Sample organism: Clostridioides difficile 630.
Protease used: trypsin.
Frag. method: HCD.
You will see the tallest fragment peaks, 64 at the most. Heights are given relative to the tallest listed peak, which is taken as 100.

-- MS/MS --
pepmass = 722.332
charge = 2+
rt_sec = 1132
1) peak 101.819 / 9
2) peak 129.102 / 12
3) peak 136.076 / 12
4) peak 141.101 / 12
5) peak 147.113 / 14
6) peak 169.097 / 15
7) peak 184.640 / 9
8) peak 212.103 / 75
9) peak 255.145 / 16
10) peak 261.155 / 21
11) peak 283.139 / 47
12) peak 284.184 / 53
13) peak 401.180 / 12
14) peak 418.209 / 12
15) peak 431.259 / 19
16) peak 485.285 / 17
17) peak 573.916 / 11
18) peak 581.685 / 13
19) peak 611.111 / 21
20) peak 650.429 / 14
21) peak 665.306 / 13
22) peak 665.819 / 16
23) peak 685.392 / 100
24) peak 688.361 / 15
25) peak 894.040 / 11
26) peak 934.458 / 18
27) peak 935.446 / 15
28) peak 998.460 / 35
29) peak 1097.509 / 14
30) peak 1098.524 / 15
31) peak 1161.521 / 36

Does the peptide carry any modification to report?
Yes. What should be reported: oxidation on M7.

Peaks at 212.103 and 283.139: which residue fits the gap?
The gap equals 71.036 and corresponds to alanine (A), which has a residue mass of 71.037.

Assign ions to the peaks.
129.102 y1-18
136.076 imm Y
141.101 internal PA-28
147.113 y1
169.097 internal PA
212.103 b3
255.145 a4
261.155 y2
283.139 b4
431.259 y4
665.306 y11(2+)
688.361 y6
934.458 y8-64
998.460 y8
1161.521 y9

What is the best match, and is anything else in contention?
GGPAYYM(ox)EQGLNK - 99%

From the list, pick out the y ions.
y1, y2, y4, y6, y8, y9 and y11.

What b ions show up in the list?
b3 and b4.

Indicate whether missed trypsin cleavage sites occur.
No missed sites.

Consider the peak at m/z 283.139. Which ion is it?
What appears at m/z 283.139 is b4, namely the first 4 residues (GGPA), charge 1+.